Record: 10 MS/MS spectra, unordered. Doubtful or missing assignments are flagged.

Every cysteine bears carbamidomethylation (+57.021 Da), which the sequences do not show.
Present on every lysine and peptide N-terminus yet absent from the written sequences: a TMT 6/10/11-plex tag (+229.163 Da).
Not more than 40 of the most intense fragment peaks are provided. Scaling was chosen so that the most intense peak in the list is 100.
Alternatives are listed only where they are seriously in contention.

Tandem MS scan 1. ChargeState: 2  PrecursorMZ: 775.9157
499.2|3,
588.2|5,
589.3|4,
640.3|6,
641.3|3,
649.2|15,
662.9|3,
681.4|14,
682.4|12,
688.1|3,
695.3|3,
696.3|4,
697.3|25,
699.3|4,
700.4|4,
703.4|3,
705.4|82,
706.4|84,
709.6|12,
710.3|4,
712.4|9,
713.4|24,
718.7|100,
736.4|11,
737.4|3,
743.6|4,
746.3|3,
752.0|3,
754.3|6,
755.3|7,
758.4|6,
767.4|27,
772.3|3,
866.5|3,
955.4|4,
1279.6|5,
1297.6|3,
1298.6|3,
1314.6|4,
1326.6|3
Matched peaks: nothing assigned
Top candidate: no reliable match
Measured neutral mass: 1549.817 Da

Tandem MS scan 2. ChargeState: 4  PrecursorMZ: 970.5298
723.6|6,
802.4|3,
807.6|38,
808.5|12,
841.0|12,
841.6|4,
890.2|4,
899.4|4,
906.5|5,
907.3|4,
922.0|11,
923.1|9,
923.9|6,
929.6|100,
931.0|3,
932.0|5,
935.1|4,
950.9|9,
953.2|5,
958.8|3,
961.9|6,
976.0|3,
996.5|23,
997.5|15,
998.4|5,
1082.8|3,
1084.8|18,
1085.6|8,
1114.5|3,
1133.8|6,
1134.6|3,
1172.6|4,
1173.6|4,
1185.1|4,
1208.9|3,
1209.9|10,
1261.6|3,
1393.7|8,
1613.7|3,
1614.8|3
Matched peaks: nothing assigned
Top candidate: not identified
Measured neutral mass: 3878.090 Da

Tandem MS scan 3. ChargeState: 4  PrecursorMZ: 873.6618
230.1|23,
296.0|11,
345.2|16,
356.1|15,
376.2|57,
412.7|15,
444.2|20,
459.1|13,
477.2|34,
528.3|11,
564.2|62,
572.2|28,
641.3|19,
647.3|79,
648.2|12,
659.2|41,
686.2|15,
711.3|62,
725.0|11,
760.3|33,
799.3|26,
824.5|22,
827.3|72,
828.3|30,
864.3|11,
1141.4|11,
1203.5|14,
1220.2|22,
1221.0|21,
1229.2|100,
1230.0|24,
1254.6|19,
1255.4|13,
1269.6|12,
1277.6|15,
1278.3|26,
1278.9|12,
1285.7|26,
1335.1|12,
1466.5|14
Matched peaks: 345.2: b1+ | 356.1: y4++ | 376.2: y1+ | 412.7: y5++ | 444.2: b2+ | 459.1: y2-H2O+ | 477.2: y2+ | 564.2: y3+ | 572.2: b3+ | 641.3: b4-H2O+ | 659.2: b4+ | 711.3: y4+ | 824.5: y5+ | 827.3: b6+ | 828.3: b6+ isotope | 1229.2: b21-H3PO4++ | 1254.6: b10+ | 1255.4: b10+ isotope | 1278.3: b21++ | 1285.7: b22-H3PO4++ | 1466.5: b12+
Top candidate: DVQSPAPSENPDVS[Phospho]HPEEESNIIM[Oxidation]STK (toss-up); DVQSPAPSENPDVSHPEEES[Phospho]NIIM[Oxidation]STK (long shot); DVQSPAPS[Phospho]ENPDVSHPEEESNIIM[Oxidation]STK (long shot)
Measured neutral mass: 3490.618 Da

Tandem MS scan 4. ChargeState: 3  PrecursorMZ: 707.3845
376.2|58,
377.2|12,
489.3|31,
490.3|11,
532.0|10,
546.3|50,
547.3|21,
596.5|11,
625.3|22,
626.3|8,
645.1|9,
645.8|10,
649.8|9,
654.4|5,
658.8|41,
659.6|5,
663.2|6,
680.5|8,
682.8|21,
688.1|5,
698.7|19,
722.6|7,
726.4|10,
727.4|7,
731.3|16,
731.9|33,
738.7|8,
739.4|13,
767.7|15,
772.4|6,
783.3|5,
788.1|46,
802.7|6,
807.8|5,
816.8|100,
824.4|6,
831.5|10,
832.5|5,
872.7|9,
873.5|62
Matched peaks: 376.2: y1+ | 377.2: y1+ isotope | 489.3: y2+ | 490.3: y2+ isotope | 532.0: b9-H3PO4++ | 546.3: y3+ | 547.3: y3+ isotope | 596.5: b10-H3PO4++ | 625.3: b4+ | 626.3: b4+ isotope | 645.8: b10++ | 682.8: b12-H3PO4++ | 726.4: b5+ | 731.3: b12++ | 738.7: b13-H3PO4++ | 783.3: b6+ | 788.1: b13++ | 816.8: b14++ | 824.4: b15-H3PO4++ | 831.5: y6+ | 832.5: y6+ isotope | 872.7: b15++
Top candidate: GPQITGPS[Phospho]LEGDLGLK (very likely); GPQIT[Phospho]GPSLEGDLGLK (long shot)
Share of listed intensity explained: 65%; Measured neutral mass: 2119.132 Da; Order not shown by the fragments: G1-I4, P7-E10, G11-D12

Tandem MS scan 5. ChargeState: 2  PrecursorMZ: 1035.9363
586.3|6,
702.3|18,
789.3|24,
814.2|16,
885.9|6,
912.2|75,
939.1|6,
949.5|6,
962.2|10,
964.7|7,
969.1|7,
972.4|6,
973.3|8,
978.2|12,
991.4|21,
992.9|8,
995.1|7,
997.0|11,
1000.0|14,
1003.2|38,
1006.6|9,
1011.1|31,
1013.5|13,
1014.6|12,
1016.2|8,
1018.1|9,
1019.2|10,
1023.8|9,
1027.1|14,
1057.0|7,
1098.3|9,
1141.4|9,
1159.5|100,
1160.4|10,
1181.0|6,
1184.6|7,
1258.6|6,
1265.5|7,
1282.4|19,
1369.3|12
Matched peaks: nothing assigned
Top candidate: none found
Measured neutral mass: 2069.858 Da

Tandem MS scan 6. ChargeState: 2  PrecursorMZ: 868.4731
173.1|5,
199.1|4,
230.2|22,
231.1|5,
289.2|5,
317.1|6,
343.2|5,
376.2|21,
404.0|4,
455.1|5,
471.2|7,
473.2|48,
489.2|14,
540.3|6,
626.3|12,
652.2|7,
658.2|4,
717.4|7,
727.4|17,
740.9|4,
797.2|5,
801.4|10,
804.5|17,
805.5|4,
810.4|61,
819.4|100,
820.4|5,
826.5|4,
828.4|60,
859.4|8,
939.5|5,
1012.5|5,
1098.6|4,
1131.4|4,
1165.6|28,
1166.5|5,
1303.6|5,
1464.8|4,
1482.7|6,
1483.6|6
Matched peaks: 289.2: a1+ | 317.1: b1+ | 376.2: y1+ or a2+ | 404.0: b2+ | 471.2: y2-H2O+ | 473.2: b3-H3PO4+ | 489.2: y2+ | 626.3: y3+ | 727.4: y4+ | 797.2: b5+ | 819.4: prec-H3PO4++ | 826.5: y5+ | 859.4: prec-H2O++ | 939.5: y6+ | 1012.5: b8-H3PO4+ | 1165.6: y8+ | 1166.5: y8+ isotope
Top candidate: SSS[Phospho]PELVTHLK (near certain)
Share of listed intensity explained: 53%; Measured neutral mass: 1734.932 Da; Order not shown by the fragments: P4-E5, L10-K11

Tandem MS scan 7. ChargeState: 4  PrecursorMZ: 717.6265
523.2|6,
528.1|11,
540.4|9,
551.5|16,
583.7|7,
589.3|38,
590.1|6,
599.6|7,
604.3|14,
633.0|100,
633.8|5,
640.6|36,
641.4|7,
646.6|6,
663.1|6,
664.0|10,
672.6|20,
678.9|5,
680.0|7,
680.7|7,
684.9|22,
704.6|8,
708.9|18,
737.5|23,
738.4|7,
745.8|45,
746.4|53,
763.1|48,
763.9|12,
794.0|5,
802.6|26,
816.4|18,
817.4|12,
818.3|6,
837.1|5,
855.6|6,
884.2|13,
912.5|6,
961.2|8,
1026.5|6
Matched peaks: 540.4: y8-H3PO4++ | 551.5: b8++ or y12+++ | 589.3: y8++ | 604.3: b3+ | 633.0: y9++ | 640.6: y10-H3PO4++ | 672.6: b11++ | 684.9: y17+++ | 745.8: b12++ | 763.1: y11++ | 802.6: b13++ | 816.4: b5+ | 817.4: b5+ isotope | 855.6: y13++ | 884.2: y14++
Top candidate: INFLVNNGGGQFLSPAEHISS[Phospho]K (toss-up); INFLVNNGGGQFLSPAEHIS[Phospho]SK (toss-up); INFLVNNGGGQFLS[Phospho]PAEHISSK (long shot)
Measured neutral mass: 2866.477 Da

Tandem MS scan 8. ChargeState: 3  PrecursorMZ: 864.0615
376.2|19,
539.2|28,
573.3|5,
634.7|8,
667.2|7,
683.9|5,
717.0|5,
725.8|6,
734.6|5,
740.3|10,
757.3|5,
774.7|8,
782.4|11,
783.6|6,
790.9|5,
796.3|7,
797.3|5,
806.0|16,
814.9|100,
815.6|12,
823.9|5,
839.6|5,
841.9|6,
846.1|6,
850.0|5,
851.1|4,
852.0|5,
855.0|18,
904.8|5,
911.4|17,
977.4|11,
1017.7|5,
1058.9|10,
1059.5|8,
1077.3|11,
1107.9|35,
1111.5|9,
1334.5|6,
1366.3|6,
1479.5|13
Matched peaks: 376.2: y1+ | 539.2: y2+ | 634.7: b11-H3PO4++ | 667.2: y3+ | 683.9: b11++ | 734.6: b13-H3PO4++ | 740.3: b12++ | 757.3: y11++ | 774.7: b13-H2O++ | 782.4: b5+ | 796.3: y4+ | 904.8: y14++ | 911.4: y5+ | 977.4: b17-H3PO4++ | 1058.9: b18-H3PO4++ | 1077.3: b8+ | 1107.9: b18++ | 1111.5: y7+ | 1366.3: b11+ | 1479.5: b12+
Top candidate: TGS[Phospho]NIS[Phospho]GASSDISLDEQYK (toss-up); TGS[Phospho]NISGASS[Phospho]DISLDEQYK (long shot); TGS[Phospho]NISGAS[Phospho]SDISLDEQYK (long shot); T[Phospho]GSNIS[Phospho]GASSDISLDEQYK (long shot)
Measured neutral mass: 2589.163 Da

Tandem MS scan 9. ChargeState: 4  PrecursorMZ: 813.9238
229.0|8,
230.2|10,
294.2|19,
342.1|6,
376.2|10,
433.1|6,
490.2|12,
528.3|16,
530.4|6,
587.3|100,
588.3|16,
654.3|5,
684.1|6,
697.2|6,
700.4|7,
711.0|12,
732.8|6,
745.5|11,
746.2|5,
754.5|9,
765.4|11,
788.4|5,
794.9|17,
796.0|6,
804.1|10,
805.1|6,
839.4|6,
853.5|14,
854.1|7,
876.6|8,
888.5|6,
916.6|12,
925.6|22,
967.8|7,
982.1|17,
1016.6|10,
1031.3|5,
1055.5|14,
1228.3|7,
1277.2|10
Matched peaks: 294.2: y3++ | 376.2: y1+ | 490.2: y2+ | 528.3: b8-H3PO4++ | 587.3: y3+ | 588.3: y3+ isotope | 654.3: b10++ | 700.4: y4+ | 711.0: b11++ | 745.5: b12-H2O++ | 754.5: b12++ | 765.4: y13-H2O++ | 788.4: b5+ | 794.9: b13-H2O++ | 804.1: b13++ | 853.5: b14++ | 876.6: b16-H3PO4++ | 925.6: b16++ | 982.1: b17++ | 1016.6: b18-H2O++ | 1031.3: y7+ | 1055.5: b8-H3PO4+ | 1228.3: b23-H3PO4++ | 1277.2: b23++
Top candidate: EVSSRPST[Phospho]PGLSVVSGISATSEDIPNK (toss-up); EVSSRPS[Phospho]TPGLSVVSGISATSEDIPNK (long shot); EVSS[Phospho]RPSTPGLSVVSGISATSEDIPNK (long shot); EVS[Phospho]SRPSTPGLSVVSGISATSEDIPNK (long shot)
Measured neutral mass: 3251.666 Da

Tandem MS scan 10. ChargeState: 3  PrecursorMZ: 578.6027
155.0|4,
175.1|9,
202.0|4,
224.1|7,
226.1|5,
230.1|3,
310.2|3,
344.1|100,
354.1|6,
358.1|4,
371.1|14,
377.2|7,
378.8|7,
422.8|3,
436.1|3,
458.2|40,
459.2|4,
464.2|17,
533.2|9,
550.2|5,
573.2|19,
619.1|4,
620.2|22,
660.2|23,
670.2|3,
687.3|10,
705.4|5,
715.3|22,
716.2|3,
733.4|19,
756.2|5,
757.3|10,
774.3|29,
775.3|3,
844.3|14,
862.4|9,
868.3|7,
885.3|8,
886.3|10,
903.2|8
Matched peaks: 175.1: y1+ | 354.1: y3-NH3+ | 371.1: y3+ | 377.2: b1+ | 378.8: y7-H2O++ | 436.1: a2+ | 458.2: y4+ | 459.2: y4+ isotope | 464.2: b2+ | 533.2: b3-H3PO4+ | 573.2: y5+ | 620.2: b4-H3PO4+ | 660.2: y6+ | 670.2: y12-H2O++ | 733.4: b5-H3PO4+ | 757.3: y7-NH3+ | 774.3: y7+ | 775.3: y7+ isotope | 862.4: b6-H3PO4+ | 885.3: y8-H2O+ | 886.3: y8-NH3+ | 903.2: y8+
Top candidate: FSS[Phospho]SIENSDSPVR (toss-up); FSSS[Phospho]IENSDSPVR (long shot); FS[Phospho]SSIENSDSPVR (long shot)
Measured neutral mass: 1732.786 Da

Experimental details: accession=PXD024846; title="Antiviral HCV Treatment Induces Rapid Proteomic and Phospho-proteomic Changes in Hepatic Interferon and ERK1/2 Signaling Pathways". Source species: Homo sapiens. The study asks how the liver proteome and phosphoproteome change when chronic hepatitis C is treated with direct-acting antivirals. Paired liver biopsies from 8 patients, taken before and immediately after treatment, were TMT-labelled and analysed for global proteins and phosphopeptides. For these measurements the instrument was Orbitrap Fusion. Fragment tolerance: 0.5 m/z.